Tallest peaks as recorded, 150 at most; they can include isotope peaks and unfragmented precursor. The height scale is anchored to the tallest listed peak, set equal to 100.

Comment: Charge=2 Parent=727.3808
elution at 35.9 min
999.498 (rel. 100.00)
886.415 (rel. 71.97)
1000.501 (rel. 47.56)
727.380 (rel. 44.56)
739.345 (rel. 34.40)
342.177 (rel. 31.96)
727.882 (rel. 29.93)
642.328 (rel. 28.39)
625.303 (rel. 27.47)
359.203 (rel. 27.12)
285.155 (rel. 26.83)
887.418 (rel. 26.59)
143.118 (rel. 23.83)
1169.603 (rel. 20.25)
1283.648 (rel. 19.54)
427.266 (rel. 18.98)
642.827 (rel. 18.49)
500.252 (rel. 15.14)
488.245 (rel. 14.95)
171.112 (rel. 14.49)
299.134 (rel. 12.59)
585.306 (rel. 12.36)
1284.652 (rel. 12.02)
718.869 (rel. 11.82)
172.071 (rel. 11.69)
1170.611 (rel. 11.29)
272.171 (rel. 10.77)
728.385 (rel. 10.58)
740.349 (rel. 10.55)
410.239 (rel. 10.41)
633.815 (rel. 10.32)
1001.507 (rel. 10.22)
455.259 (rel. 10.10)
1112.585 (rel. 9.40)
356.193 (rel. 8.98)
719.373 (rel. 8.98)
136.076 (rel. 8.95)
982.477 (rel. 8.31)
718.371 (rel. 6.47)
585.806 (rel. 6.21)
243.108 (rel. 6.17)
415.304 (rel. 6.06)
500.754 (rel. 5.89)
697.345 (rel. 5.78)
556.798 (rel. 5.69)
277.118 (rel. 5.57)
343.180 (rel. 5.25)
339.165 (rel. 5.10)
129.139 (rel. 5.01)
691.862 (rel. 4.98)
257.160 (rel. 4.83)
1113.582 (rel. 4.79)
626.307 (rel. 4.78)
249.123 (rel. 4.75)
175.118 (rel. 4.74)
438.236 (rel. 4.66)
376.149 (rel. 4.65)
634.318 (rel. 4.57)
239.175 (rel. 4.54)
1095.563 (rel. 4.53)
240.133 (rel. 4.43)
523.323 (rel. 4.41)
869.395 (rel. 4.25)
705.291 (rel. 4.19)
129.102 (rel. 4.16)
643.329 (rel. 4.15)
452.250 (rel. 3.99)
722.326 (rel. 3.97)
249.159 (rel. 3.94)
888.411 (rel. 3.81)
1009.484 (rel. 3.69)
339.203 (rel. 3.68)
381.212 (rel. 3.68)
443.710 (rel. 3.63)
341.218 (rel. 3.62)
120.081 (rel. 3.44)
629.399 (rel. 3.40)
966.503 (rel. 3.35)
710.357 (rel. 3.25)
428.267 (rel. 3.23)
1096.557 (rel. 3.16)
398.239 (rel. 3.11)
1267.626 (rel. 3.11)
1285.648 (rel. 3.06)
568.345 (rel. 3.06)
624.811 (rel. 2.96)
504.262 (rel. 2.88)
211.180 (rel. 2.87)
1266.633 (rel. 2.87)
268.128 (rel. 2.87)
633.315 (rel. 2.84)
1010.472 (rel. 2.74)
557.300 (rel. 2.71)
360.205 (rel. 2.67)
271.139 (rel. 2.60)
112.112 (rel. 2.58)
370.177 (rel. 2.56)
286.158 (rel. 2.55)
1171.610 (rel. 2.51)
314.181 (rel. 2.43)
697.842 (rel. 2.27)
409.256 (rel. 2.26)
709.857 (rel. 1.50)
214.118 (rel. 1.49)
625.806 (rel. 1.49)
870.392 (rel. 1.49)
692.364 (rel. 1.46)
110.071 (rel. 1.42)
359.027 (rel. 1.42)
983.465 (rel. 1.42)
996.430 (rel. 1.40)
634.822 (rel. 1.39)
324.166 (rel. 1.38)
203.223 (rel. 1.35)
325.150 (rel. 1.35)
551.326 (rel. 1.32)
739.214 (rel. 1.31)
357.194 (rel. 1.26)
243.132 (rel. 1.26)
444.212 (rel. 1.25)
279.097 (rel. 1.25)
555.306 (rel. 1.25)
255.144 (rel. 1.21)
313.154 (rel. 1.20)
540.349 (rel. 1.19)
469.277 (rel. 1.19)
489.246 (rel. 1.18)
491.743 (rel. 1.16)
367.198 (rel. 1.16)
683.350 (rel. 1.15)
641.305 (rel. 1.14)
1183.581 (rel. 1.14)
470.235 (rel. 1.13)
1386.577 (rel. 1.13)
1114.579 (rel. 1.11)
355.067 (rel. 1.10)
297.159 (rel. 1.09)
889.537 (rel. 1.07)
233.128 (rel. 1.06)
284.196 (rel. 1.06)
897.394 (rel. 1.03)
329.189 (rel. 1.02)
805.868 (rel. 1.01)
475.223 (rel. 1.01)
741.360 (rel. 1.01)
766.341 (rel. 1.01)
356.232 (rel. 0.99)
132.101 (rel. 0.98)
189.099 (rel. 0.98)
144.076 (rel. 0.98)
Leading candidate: AVNGILFNHESPR
Chance of being right: 0.99
Mods: none; Error: -0.2 ppm; Share of listed intensity explained: 82%; Cleavages seen: 12 of 12; Protein: GDP-mannose 4,6 dehydratase (GMDS, O60547); Organism: Homo sapiens; Precursor neutral mass: 1452.747 Da
Assignments: 110.071: immonium H | 120.081: immonium F | 143.118: a2 | 144.076: int. NG-28 | 171.112: b2 | 172.071: int. NG | 175.118: y1 | 214.118: int. VN | 255.144: y2-17 | 257.160: a3 | 268.128: b3-17 | 271.139: int. VNG | 272.171: y2 | 284.196: int. GIL | 285.155: b3 | 286.158: b3 isotope | 314.181: a4 | 324.166: b4-18 | 325.150: b4-17 | 342.177: b4 | 343.180: b4 isotope | 359.203: y3 | 360.205: y3 isotope | 370.177: y6(2+) | 398.239: int. NGIL | 427.266: a5 | 428.267: a5 isotope | 438.236: b5-17 | 443.710: y7(2+) | 444.212: y7(2+) isotope | 455.259: b5 | 470.235: y4-18 | 488.245: y4 | 489.246: y4 isotope | 491.743: y8-17(2+) | 500.252: y8(2+) | 500.754: y8(2+) isotope | 540.349: a6 | 556.798: y9(2+) | 557.300: y9(2+) isotope | 568.345: b6 | 585.306: y10(2+) | 585.806: y10(2+) isotope | 625.303: y5 | 626.307: y5 isotope | 633.315: y11-18(2+) | 633.815: y11-17(2+) | 634.318: y11-17(2+) isotope | 634.822: y11-17(2+) 2nd isotope | 642.328: y11(2+) | 642.827: y11(2+) isotope | 643.329: y11(2+) 2nd isotope | 683.350: y12-17(2+) | 691.862: y12(2+) | 692.364: y12(2+) isotope | 718.371: precursor-18(2+) | 718.869: precursor-17(2+) | 719.373: precursor-17(2+) isotope | 722.326: y6-17 | 727.380: precursor(2+) | 727.882: precursor(2+) isotope | 728.385: precursor(2+) 2nd isotope | 739.345: y6 | 740.349: y6 isotope | 869.395: y7-17 | 870.392: y7-17 isotope | 886.415: y7 | 887.418: y7 isotope | 982.477: y8-17 | 999.498: y8 | 1000.501: y8 isotope | 1001.507: y8 2nd isotope | 1095.563: b10 | 1096.557: b10 isotope | 1112.585: y9 | 1113.582: y9 isotope | 1114.579: y9 2nd isotope | 1169.603: y10 | 1170.611: y10 isotope | 1171.610: y10 2nd isotope | 1283.648: y11 | 1284.652: y11 isotope | 1285.648: y11 2nd isotope

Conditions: Origin (species): Homo sapiens. MS2 fragmentation method: HCD.